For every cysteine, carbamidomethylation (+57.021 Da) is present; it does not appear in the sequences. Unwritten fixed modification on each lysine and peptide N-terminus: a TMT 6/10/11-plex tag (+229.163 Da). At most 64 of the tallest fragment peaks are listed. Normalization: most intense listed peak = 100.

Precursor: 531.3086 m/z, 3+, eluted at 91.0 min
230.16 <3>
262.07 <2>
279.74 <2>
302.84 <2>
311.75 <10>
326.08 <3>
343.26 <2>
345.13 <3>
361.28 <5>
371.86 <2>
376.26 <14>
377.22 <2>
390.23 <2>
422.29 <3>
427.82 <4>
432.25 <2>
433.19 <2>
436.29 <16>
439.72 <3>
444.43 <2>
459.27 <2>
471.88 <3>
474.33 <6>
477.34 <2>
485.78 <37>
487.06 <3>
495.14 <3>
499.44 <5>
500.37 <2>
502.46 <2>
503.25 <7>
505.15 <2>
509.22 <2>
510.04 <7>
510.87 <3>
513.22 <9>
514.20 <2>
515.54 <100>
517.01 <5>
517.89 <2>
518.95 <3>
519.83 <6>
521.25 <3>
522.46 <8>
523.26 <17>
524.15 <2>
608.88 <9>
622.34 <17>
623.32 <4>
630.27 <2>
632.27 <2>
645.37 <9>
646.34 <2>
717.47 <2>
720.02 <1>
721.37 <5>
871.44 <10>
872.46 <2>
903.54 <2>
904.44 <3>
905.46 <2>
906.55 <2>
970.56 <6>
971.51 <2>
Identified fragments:
y1+: 376.26
y2+: 523.26
y3+: 622.34
y3++: 311.75
y4+: 721.37
y4++: 361.28
y6++: 474.33
b4+: 645.37
b5++: 371.86
b6+: 871.44
b6++: 436.29
b7+: 970.56
b7++: 485.78
b9++: 608.88
y7-H2O++: 522.46
b3-H2O+: 513.22
a3+: 503.25
y1+ isotope: 377.22
b3-H2O+ isotope: 514.20
y2+ isotope: 524.15
y3+ isotope: 623.32
b4+ isotope: 646.34
b6+ isotope: 872.46
b7+ isotope: 971.51
Top hit: TISNPEVVM[+15.9949]K (confidence 0.99)
Formula: C64[13C]8H124N14[15N]2O21S
Precursor mass error: -1.1 ppm
Protein match: Afadin (Afdn, Q9QZQ1)
Species: Mus musculus
Measured neutral mass: 1590.904 Da
Order not fixed by the main ion series: T1-N4

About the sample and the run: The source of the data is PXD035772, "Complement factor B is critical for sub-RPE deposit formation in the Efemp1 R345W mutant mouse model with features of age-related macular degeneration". organism=Mus musculus. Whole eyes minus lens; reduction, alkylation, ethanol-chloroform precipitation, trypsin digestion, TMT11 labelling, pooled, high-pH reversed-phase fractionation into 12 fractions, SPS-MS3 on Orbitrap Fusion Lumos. Enzyme used for proteolysis: trypsin. How were the spectra acquired? On Orbitrap Fusion Lumos, using CID. Expect fragment mass errors of up to 0.5 m/z.